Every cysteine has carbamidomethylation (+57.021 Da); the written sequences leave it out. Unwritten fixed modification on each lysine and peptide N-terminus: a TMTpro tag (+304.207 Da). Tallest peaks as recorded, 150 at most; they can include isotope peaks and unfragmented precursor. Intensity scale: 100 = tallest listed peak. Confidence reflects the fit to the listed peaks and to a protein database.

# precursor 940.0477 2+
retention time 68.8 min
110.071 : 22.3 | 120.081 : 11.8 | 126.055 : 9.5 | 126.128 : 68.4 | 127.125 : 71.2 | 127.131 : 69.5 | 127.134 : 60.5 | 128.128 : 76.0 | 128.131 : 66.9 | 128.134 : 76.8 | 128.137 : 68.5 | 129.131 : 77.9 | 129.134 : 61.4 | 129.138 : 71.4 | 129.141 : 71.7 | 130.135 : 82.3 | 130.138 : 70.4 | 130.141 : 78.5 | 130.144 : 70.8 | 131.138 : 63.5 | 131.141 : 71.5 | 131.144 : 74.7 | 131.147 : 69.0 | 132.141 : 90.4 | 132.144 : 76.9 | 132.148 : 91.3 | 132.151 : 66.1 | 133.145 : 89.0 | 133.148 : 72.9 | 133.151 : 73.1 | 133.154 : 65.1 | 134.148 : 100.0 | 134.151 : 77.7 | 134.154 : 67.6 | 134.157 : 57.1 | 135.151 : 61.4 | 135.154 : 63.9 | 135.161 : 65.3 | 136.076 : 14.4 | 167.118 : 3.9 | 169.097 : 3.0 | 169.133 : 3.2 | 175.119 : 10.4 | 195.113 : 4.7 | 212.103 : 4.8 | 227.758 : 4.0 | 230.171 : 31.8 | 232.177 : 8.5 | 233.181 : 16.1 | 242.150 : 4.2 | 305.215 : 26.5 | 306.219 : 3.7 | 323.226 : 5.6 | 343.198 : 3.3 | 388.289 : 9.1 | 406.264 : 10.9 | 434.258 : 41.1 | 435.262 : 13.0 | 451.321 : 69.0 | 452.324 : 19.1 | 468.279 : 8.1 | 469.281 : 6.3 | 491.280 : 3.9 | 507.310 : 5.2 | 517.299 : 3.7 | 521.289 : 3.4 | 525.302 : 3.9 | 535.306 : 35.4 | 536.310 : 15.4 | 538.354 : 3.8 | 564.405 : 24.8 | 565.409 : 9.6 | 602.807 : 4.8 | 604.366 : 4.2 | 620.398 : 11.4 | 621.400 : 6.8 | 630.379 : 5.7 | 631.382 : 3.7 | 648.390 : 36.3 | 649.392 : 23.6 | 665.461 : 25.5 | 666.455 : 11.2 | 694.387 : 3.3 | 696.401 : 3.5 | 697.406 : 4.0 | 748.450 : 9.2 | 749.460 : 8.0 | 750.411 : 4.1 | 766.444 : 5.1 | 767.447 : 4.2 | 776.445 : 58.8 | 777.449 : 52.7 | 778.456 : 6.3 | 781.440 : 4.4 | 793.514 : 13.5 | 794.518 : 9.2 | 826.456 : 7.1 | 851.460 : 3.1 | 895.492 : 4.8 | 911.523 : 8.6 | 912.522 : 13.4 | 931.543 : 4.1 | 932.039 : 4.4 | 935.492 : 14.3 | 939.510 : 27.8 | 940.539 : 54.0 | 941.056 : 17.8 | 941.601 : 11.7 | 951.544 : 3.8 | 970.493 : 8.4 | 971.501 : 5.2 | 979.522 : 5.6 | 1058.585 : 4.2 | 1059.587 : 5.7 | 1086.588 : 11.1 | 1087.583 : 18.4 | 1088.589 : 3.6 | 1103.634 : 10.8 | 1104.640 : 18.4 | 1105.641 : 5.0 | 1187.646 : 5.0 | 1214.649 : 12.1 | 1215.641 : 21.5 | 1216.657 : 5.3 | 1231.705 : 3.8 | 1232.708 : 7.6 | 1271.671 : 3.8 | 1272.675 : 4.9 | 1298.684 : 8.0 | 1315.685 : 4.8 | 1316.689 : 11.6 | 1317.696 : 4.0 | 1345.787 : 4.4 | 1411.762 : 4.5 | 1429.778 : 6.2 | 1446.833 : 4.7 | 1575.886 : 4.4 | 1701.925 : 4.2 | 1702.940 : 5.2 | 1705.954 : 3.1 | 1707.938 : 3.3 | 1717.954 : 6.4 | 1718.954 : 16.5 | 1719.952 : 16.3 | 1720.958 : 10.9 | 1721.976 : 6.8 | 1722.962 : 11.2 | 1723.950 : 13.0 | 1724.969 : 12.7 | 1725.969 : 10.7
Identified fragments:
451.321 → y1 +K
564.405 → y2 +L
665.461 → y3 +T
793.514 → y4 +Q
1103.634 → y6 +YF
1231.705 → y7 +Q
434.258 → b1 +E
535.306 → b2 +T
648.390 → b3 +L
776.445 → b4 +Q
1086.588 → b6 +YF
1214.649 → b7 +Q
1315.685 → b8 +T
517.299 → b2-18
630.379 → b3-18
1411.762 → b9-17
406.264 → a1
507.310 → a2
620.398 → a3
748.450 → a4
1058.585 → a6
931.543 → precursor-17(2+)
242.150 → internal-LQ
343.198 → internal-TLQ
120.081 → imm. F
136.076 → imm. Y
305.215 → whole tag
126.128 → reporter
127.125 → reporter
127.131 → reporter
127.134 → reporter
128.128 → reporter
128.131 → reporter
128.134 → reporter
128.137 → reporter
129.131 → reporter
129.134 → reporter
129.138 → reporter
129.141 → reporter
130.135 → reporter
130.138 → reporter
130.141 → reporter
130.144 → reporter
131.138 → reporter
131.141 → reporter
131.144 → reporter
131.147 → reporter
132.141 → reporter
132.144 → reporter
132.148 → reporter
132.151 → reporter
133.145 → reporter
133.148 → reporter
133.151 → reporter
133.154 → reporter
134.148 → reporter
134.151 → reporter
134.154 → reporter
134.157 → reporter
135.151 → reporter
135.154 → reporter
135.161 → reporter
306.219 → whole tag M+1
435.262 → b1 M+1
452.324 → y1 M+1
536.310 → b2 M+1
565.409 → y2 M+1
621.400 → a3 M+1
631.382 → b3-18 M+1
649.392 → b3 M+1
749.460 → a4 M+1
777.449 → b4 M+1
778.456 → b4 M+2
794.518 → y4 M+1
932.039 → precursor-17(2+) M+1
Putative IDs: {"ETLQYFQTLK": "99%"}
Molecular formula: C75[13C]14H141N15[15N]4O24
Precursor mass error: +3.2 ppm
Explained intensity: 83%
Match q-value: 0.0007
Taxon: Homo sapiens
Observed mass: 1878.081 Da
Residues whose order the peaks leave open: Y5-F6

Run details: Sampled organism(s): Homo sapiens. The sample: material: cells. Protein cleavage by trypsin. The technique used to fragment the peptides was HCD.